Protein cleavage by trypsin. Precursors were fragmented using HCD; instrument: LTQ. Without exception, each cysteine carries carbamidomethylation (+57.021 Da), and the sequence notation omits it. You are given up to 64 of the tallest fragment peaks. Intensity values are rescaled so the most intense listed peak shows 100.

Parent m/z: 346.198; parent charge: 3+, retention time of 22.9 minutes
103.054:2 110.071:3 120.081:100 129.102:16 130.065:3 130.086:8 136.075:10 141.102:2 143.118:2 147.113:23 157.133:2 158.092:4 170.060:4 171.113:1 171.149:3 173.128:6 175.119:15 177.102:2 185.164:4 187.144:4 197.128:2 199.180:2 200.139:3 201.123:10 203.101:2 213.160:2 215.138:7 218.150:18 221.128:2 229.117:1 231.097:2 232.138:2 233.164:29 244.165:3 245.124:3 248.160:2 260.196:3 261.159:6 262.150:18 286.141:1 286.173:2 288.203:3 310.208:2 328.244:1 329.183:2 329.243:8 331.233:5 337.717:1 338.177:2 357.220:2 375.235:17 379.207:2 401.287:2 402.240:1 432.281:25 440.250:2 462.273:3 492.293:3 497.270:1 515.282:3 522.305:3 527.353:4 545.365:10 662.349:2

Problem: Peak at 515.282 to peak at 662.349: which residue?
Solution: They sit 147.067 apart, and that matches phenylalanine (F) (residue mass 147.068).

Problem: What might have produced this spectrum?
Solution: {"KLDTGFLSR": "99%"}

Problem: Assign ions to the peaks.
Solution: 120.081: immonium F | 158.092: y1-NH3 | 175.119: y1 | 245.124: y2-NH3 | 262.150: y2 | 375.235: y3 | 440.250: b4-H2O | 497.270: b5-H2O | 515.282: b5 | 522.305: y4 | 662.349: b6

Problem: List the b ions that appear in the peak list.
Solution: b5 and b6.

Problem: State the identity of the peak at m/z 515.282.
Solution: m/z 515.282 is identified as b5, representing the first 5 residues (KLDTG), charge 1+.

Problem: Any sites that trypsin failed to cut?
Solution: n = 1; after K1.

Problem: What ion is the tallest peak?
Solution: What appears at m/z 120.081 is immonium F, namely the immonium ion of phenylalanine.